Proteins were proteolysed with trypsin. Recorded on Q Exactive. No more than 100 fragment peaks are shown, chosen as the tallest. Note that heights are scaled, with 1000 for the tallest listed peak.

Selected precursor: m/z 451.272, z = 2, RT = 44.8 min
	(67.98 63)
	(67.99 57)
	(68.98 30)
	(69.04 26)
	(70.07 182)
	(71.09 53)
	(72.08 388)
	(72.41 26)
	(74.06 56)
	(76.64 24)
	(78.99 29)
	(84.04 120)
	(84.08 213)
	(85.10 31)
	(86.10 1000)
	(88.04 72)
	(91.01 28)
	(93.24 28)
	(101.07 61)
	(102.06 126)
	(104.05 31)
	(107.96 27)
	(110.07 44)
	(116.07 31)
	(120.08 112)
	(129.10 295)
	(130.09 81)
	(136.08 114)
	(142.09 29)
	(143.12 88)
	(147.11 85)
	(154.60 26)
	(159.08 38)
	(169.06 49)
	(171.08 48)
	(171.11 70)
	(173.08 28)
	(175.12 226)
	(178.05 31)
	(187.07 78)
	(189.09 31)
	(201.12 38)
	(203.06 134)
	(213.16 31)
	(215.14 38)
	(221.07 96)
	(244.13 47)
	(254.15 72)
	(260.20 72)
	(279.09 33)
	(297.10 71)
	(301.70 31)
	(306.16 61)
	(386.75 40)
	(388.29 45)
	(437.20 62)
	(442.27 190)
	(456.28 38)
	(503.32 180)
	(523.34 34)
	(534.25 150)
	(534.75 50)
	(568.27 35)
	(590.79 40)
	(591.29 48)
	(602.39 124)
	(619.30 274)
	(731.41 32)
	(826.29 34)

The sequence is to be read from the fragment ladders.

In neutral form, the 2+ precursor at m/z 451.272 has a mass of 900.529 Da.

y ladder, read from the C-terminal end, beginning with water plus a proton (19.018):
y1 147.11: +128.09 = K
y2 260.20: +113.09 = L/I
y3 388.29: +128.09 = K
y4 503.32: +115.03 = D
y5 602.39: +99.07 = V
From the end of the y ladder to the whole peptide (MH+): 299.15 = a gap that could be L/I + W

That gives <299.15>VDKLK; these steps do not settle the rest. Any L could be I.

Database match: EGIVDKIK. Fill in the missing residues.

EGI weighs 299.148, for the gap of 299.15.
Calculated mass 900.528 Da; observed 900.529 Da.

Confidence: confident
What each peak is: 72.08 = imm V, 84.04 = imm E-H2O, 84.08 = imm K-NH3, 86.10 = imm L/I, 88.04 = imm D, 102.06 = a1, 129.10 = y1-H2O, 130.09 = y1-NH3, 143.12 = int(GI-CO), 147.11 = y1, 159.08 = a2, 169.06 = b2-H2O, 171.11 = int(GI), 187.07 = b2, 213.16 = int(IV), 244.13 = int(DK), 260.20 = y2, 301.70 = y5²⁺, 386.75 = y7²⁺, 388.29 = y3, 442.27 = precursor-H2O²⁺, 456.28 = int(IVDK), 503.32 = y4, 602.39 = y5